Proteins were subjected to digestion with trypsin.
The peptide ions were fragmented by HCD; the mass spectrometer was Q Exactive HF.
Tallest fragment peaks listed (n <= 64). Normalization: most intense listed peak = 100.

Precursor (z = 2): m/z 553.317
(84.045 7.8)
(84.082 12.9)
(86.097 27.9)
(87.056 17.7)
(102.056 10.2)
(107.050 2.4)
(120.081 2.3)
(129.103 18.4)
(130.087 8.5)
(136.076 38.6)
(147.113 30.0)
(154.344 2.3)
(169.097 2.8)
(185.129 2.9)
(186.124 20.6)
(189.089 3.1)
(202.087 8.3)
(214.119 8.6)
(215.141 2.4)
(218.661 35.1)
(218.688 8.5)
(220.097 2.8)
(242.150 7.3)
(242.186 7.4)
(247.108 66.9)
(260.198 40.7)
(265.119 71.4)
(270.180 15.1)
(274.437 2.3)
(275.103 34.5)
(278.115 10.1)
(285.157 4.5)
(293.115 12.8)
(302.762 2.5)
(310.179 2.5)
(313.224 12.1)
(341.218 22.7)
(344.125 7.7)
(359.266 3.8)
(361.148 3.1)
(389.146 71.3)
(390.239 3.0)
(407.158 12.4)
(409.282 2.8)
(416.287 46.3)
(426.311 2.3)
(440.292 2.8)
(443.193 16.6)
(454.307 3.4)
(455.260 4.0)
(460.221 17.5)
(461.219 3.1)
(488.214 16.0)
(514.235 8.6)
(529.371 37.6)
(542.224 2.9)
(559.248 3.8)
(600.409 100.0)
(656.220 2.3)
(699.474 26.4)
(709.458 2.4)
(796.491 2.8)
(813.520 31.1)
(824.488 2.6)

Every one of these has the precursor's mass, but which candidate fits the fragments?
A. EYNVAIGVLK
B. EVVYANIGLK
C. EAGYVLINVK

Option A, EYNVAIGVLK. b and y ions matched to peaks: 10 for A, 2 for B and 1 for C.

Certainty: firm, 99%
Annotation: y1 147.113, y2 260.198, y3 359.266, y4 416.287, y5 529.371, y6 600.409, y7 699.474, y8 813.520, b2 293.115, b3 407.158, y1-H2O 129.103, y1-NH3 130.087, y2-H2O 242.186, y8-NH3 796.491, b2-H2O 275.103, b3-H2O 389.146, b4-H2O 488.214, b5-H2O 559.248, a1 102.056, a2 265.119, internal AI 185.129, internal NV-CO 186.124, internal NV 214.119, internal AIG 242.150, internal IGV 270.180, internal YN 278.115, internal NVA 285.157, internal VAIG 341.218, Imm-E-H2O 84.045, Imm-K-NH3 84.082, Imm-L/I 86.097, Imm-N 87.056, Imm-Y 136.076